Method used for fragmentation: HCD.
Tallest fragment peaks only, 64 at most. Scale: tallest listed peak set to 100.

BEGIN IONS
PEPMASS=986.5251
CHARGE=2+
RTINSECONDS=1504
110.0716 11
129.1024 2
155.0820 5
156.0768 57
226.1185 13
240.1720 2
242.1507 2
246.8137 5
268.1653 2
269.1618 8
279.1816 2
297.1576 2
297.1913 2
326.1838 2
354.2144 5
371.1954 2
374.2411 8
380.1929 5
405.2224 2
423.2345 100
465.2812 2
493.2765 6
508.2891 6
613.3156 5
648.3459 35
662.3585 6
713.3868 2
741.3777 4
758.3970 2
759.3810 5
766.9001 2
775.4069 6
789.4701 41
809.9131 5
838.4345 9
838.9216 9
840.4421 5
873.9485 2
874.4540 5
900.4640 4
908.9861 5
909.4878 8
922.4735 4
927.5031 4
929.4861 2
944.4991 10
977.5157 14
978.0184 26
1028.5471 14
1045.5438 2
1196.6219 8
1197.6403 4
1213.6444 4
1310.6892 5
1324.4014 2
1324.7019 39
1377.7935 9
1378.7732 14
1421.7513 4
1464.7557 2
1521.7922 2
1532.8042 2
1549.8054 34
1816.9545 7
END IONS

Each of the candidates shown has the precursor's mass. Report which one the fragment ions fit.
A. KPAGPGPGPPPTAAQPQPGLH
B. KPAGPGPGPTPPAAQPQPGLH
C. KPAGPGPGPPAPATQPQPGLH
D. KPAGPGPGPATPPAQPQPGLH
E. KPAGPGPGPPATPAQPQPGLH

E.

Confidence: 99%
Ions assigned: 110.0716 is imm(H), 155.0820 is int. GP, 156.0768 is y1, 226.1185 is int. QP, 268.1653 is int. PGL, 269.1618 is y2, 279.1816 is b3-H2O, 297.1576 is int. PAQ, 297.1913 is b3, 326.1838 is y3, 354.2144 is b4, 380.1929 is int. PQPG, 405.2224 is y4-H2O, 423.2345 is y4, 493.2765 is int. PQPGL, 508.2891 is b6, 648.3459 is y6, 662.3585 is b8, 759.3810 is y7-NH3, 766.9001 is b17-NH3²⁺, 775.4069 is b17²⁺, 809.9131 is y17²⁺, 838.4345 is y18²⁺, 873.9485 is y19²⁺, 900.4640 is b20-NH3²⁺, 908.9861 is b20²⁺, 909.4878 is b11-H2O, 922.4735 is y20²⁺, 927.5031 is b11, 944.4991 is y9, 977.5157 is p-H2O²⁺, 978.0184 is p-NH3²⁺, 1028.5471 is b12, 1045.5438 is y10, 1196.6219 is b14, 1213.6444 is y12, 1310.6892 is y13, 1324.7019 is b15, 1421.7513 is b16, 1464.7557 is y15, 1521.7922 is y16, 1532.8042 is b17-NH3, 1549.8054 is b17, 1816.9545 is b20